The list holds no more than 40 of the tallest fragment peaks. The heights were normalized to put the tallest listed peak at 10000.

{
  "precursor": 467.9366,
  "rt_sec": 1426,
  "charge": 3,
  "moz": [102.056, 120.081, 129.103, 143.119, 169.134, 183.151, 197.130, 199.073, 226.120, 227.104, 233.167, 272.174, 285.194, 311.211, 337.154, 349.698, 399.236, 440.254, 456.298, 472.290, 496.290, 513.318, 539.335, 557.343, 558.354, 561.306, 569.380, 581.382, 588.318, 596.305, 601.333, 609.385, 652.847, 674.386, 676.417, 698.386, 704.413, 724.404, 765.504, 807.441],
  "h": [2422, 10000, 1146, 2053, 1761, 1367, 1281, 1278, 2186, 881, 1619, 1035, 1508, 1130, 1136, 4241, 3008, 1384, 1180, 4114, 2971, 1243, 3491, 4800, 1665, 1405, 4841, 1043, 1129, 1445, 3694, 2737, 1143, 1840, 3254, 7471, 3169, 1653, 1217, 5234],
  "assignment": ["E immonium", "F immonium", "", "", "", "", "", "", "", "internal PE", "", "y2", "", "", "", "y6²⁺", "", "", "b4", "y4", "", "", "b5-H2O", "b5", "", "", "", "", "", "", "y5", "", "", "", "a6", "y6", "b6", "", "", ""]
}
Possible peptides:
- RVTVTFPESLPR, probability 99%
Chemical formula: C63H104N18O18; Theoretical neutral mass: 1400.7776 Da; Matched intensity: 50%; Cleavages seen: 6 of 11; Protein match: UDP-N-acetylglucosamine--N-acetylmuramyl-(pentapeptide) pyrophosphoryl-undecaprenol N-acetylglucosamine transferase (murG, A0A8S0W573); Observed mass: 1400.788 Da

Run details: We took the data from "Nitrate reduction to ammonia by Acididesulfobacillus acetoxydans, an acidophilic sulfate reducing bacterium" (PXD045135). Sample origin: Acididesulfobacillus acetoxydans. The sample: strain: DSM 29876; material: cells; medium: anoxic basal medium with glycerol and yeast extract; time: mid-exponential phase; treatment: nitrate as electron acceptor (20 mM nitrate). Cleaved with trypsin. Instrument and fragmentation method: Orbitrap Exploris 480, HCD.